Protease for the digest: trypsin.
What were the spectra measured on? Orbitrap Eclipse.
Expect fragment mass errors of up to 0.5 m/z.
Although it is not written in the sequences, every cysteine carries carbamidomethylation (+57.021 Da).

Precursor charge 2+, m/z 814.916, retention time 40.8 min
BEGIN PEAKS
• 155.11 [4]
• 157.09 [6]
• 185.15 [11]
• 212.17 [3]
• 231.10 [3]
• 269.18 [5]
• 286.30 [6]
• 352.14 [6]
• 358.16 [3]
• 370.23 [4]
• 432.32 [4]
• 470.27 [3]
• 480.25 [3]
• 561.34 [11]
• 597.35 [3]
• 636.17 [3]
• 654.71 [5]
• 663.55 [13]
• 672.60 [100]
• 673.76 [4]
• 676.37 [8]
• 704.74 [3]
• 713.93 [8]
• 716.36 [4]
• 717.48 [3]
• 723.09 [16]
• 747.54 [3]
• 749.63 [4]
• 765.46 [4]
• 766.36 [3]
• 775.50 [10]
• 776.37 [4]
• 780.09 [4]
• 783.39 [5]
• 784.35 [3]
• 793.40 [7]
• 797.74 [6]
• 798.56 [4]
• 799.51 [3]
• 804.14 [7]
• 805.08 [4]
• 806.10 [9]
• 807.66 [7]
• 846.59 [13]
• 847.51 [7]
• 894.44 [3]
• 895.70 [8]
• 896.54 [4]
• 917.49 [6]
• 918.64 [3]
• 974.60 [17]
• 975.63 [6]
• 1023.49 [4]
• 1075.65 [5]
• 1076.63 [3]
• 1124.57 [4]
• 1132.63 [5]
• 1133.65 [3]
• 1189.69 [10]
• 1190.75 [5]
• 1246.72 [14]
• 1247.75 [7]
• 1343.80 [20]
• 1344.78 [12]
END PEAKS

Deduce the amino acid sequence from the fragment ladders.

Precursor m/z 814.916 at 2+ works out to 1627.817 Da neutral mass.

y ladder as read from the C-terminus, with water plus a proton (19.018) as the base:
y? 432.32: +413.30 = a gap, left open
y? 561.34: +129.02 = E
y? 676.37: +115.03 = D
y? 775.50: +99.13 = V
y? 846.59: +71.09 = A
y? 917.49: +70.90 = A
y? 974.60: +57.11 = G
y? 1075.65: +101.05 = T
y? 1132.63: +56.98 = G
y? 1189.69: +57.06 = G
y? 1246.72: +57.03 = G
y? 1343.80: +97.08 = P
Last y ion to whole peptide (MH+): 285.02 = a gap (could be E + R, or V + W, in either order)

b-ion ladder, read starting at the N-terminus, from a single proton (1.007):
b2 185.15: +184.14 = a gap (could be A + L/I, or P + S, in either order)
b3 286.30: +101.15 = T
b? 783.39: +497.09 = a gap, left open

Combined: (184.14 Da)TPGGGTGAAVDE(413.30 Da). These steps give only the mass of each gap.

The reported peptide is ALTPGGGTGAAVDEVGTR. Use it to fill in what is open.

- AL: calculated 184.121, observed 184.14
- VGTR: calculated 413.239, observed 413.30
The whole peptide comes to 1627.817 Da, against 1627.817 measured.

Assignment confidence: 99%
Peak annotations: [(185.15, "b2"), (286.30, "b3"), (432.32, "y4"), (561.34, "y5"), (663.55, "y15-18^2"), (672.60, "y15^2"), (676.37, "y6"), (723.09, "y16^2"), (765.46, "b10-18"), (775.50, "y7"), (776.37, "y7 13C"), (783.39, "b10"), (784.35, "b10 13C"), (806.10, "parent-18^2"), (846.59, "y8"), (847.51, "y8 13C"), (917.49, "y9"), (918.64, "y9 13C"), (974.60, "y10"), (975.63, "y10 13C"), (1075.65, "y11"), (1076.63, "y11 13C"), (1132.63, "y12"), (1133.65, "y12 13C"), (1189.69, "y13"), (1190.75, "y13 13C"), (1246.72, "y14"), (1247.75, "y14 13C"), (1343.80, "y15"), (1344.78, "y15 13C")]